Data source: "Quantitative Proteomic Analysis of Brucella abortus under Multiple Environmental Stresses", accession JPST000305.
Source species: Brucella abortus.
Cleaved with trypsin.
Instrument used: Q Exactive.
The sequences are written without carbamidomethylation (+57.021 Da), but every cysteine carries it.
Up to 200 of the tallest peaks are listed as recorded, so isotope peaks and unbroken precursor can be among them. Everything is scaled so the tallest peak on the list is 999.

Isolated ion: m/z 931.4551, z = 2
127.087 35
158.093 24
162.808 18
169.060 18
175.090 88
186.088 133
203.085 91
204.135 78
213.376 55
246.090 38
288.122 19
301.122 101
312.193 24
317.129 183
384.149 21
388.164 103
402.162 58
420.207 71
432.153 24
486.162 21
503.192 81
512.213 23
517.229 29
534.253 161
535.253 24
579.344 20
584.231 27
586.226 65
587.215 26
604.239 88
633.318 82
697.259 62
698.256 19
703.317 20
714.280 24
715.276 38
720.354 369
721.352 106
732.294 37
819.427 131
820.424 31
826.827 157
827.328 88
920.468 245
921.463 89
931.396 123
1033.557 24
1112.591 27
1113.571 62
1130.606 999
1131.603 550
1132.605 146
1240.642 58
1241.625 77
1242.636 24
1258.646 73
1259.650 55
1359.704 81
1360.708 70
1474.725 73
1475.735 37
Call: AMNADTQPITVSVNSEGK
Match probability: 0.99
Chemical formula: C76H128N22O30S
Error: +3.7 ppm
Intensity explained: 85%
Source protein: TonB system transport protein, ExbD/TolR family (BruAb1_1684, Q57BI1)
Position in protein: 66-83
Species: Brucella abortus
Order not fixed by the main ion series: A1-M2, S15-E16, G17-K18
Explained peaks:
m/z 204.14: y2
m/z 420.21: y4
m/z 534.25: y5
m/z 633.32: y6
m/z 720.35: y7
m/z 819.43: y8
m/z 920.47: y9
m/z 1033.56: y10
m/z 1130.61: y11
m/z 1258.65: y12
m/z 1359.70: y13
m/z 1474.73: y14
m/z 203.09: b2
m/z 317.13: b3
m/z 388.16: b4
m/z 503.19: b5
m/z 604.24: b6
m/z 732.29: b7
m/z 517.23: y5-NH3
m/z 703.32: y7-NH3
m/z 1112.59: y11-H2O
m/z 1113.57: y11-NH3
m/z 1240.64: y12-H2O
m/z 1241.63: y12-NH3
m/z 486.16: b5-NH3
m/z 586.23: b6-H2O
m/z 587.22: b6-NH3
m/z 714.28: b7-H2O
m/z 715.28: b7-NH3
m/z 175.09: a2
m/z 158.09: int. NA-CO
m/z 186.09: int. NA
m/z 246.09: int. MN
m/z 288.12: int. ADT
m/z 312.19: int. PIT
m/z 402.16: int. NADT
m/z 432.15: int. MNAD
m/z 535.25: y5 iso1
m/z 721.35: y7 iso1
m/z 820.42: y8 iso1
m/z 1131.60: y11 iso1
m/z 1132.61: y11 iso2
m/z 1242.64: y12-NH3 iso1
m/z 1259.65: y12 iso1
m/z 1360.71: y13 iso1
m/z 1475.74: y14 iso1